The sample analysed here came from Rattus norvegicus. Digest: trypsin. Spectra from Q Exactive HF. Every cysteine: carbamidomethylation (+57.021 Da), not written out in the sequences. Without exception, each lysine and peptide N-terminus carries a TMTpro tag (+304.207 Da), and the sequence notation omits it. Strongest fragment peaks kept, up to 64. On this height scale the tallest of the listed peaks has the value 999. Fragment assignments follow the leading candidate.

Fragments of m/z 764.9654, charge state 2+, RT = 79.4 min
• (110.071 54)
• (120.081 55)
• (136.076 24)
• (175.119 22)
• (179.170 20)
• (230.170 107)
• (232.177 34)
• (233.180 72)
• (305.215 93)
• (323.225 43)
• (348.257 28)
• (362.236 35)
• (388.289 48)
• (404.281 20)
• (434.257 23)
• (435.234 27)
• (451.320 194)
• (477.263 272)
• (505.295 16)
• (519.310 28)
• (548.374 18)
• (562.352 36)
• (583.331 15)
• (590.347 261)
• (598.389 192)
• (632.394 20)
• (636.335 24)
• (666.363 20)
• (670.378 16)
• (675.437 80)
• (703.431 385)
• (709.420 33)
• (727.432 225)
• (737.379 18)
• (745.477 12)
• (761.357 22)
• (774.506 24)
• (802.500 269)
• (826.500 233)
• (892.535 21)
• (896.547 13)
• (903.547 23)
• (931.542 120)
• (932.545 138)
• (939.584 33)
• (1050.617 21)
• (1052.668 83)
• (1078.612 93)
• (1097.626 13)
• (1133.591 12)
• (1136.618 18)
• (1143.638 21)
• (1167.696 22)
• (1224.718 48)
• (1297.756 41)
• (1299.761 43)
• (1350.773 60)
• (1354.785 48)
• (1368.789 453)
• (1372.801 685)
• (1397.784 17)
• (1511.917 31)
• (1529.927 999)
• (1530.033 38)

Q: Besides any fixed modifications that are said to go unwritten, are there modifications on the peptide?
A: No, nothing to report.

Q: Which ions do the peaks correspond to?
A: 451.320 y1 +K, 598.389 y2 +F, 727.432 y3 +E, 826.500 y4 +V, 939.584 y5 +I, 1052.668 y6 +L, 1167.696 y7 +D, 362.236 b1 +G, 477.263 b2 +D, 590.347 b3 +L, 703.431 b4 +I, 802.500 b5 +V, 931.542 b6 +E, 1078.612 b7 +F, 709.420 y3-H2O, 562.352 a3, 675.437 a4, 774.506 a5, 903.547 a6, 1050.617 a7, 120.081 F immonium, 305.215 cleaved tag, 932.545 b6 isotope

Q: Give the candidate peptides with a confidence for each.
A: GDLIVEFK (99%)

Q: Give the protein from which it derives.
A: DnaJ heat shock protein family (Hsp40) member B5 (Dnajb5, A0A0G2K9H9), residues 391 to 398.